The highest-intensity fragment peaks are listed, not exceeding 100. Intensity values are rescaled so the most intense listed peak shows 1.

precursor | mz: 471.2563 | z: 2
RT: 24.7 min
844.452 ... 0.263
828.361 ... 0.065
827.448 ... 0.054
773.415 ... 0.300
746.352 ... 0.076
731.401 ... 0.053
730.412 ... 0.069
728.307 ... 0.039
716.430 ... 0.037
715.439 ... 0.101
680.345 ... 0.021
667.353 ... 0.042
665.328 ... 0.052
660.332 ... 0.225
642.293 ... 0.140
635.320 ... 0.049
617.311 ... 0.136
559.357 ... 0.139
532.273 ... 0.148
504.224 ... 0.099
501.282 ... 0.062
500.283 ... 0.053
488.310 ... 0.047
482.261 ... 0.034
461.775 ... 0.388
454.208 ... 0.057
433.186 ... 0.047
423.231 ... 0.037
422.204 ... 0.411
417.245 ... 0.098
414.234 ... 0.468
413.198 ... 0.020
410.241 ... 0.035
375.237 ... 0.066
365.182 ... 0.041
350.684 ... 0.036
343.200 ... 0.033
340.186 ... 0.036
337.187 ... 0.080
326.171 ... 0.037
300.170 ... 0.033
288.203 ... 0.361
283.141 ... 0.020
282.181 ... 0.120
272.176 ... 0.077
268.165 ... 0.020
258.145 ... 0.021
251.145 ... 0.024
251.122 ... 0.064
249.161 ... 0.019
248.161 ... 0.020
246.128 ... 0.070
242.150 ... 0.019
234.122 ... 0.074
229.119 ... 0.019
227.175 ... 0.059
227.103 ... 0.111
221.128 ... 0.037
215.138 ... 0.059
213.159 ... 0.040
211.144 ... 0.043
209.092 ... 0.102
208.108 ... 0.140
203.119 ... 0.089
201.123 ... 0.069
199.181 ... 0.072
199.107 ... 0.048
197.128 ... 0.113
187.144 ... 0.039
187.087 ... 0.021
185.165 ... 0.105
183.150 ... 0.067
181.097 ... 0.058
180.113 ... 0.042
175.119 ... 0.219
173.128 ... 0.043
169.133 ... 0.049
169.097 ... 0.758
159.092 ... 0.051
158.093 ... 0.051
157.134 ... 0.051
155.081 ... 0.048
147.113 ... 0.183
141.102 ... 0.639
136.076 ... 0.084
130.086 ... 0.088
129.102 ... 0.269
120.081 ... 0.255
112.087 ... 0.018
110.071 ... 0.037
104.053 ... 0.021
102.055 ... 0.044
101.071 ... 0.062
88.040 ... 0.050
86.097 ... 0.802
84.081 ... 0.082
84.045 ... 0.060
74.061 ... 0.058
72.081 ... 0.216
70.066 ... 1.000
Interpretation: PALQDELR
Confidence: secure, 99%
Theoretical neutral mass: 940.4978 Da | Cleavages seen: 7 of 7 | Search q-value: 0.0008 | Protein: Fructose-bisphosphate aldolase (PSYICH_LOCUS3347, A0A9P0G9X2) | Organism: Psylliodes chrysocephalus | Neutral mass: 940.498 Da | Cleavage: one end was not made by the enzyme
Assigned peaks:
175.119 → y1
288.203 → y2
417.245 → y3
532.273 → y4
660.332 → y5
773.415 → y6
844.452 → y7
169.097 → b2
282.181 → b3
410.241 → b4
158.093 → y1-NH3
141.102 → a2
242.150 → internal LQ
70.066 → P immonium
84.045 → E-H2O immonium
86.097 → L/I immonium
88.040 → D immonium
101.071 → Q immonium
102.055 → E immonium
112.087 → R-NH3 immonium

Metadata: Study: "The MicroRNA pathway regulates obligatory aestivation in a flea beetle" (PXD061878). The material is from Psylliodes chrysocephalus. The sample: material: whole body, adult females (pool of 4). The protease here was trypsin. Acquisition: HCD on Q Exactive.